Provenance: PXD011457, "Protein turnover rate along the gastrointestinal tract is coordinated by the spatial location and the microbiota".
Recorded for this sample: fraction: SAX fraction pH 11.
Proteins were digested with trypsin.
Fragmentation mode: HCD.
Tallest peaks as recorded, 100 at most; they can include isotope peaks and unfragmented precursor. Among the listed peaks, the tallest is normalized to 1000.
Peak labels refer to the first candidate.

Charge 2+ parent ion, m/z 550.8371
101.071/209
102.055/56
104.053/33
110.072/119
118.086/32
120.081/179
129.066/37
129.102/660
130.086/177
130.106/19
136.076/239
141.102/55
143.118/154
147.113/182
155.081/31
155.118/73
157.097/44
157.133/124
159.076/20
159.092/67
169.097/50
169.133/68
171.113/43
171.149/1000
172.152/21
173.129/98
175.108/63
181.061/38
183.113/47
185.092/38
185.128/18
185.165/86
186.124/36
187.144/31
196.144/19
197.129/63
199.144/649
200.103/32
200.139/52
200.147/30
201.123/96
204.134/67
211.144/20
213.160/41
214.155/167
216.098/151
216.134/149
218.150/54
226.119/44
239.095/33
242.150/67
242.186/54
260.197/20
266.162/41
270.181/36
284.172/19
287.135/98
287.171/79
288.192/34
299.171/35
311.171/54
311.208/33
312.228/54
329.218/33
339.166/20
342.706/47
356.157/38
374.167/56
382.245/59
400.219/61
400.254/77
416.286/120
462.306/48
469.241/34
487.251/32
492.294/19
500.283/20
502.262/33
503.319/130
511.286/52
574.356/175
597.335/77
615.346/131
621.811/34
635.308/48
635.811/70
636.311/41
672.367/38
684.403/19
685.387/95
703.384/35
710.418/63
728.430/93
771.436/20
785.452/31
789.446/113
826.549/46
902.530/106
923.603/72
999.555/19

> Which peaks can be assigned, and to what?
118.086 y1; 175.108 y2; 288.192 y3; 416.286 y4; 503.319 y5; 574.356 y6; 789.446 y8; 902.530 y9; 199.144 b2; 312.228 b3; 685.387 b7; 492.294 b10²⁺; 157.097 y2-H2O; 270.181 y3-H2O; 684.403 y7-H2O; 342.706 y7-H2O²⁺; 771.436 y8-H2O; 171.149 a2; 287.135 int SQA; 287.171 int ASK; 311.208 int SKL-H2O; 329.218 int SKL; 374.167 int SQAS; 400.219 int LSQA; 400.254 int ASKL; 101.071 immonium Q; 172.152 a2 13C; 200.147 b2 13C

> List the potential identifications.
VVLSQASKLGV, probability 99%

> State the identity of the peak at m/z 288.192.
m/z: 288.192 | Ion: y3 | Description: the last 3 residues (LGV), charge 1+

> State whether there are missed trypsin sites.
1, namely after K8.

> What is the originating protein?
Protein transport protein Sec31A (Sec31a, Q3UPL0), residues 1220 to 1230.

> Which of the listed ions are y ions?
y1, y2, y3, y4, y5, y6, y8 and y9.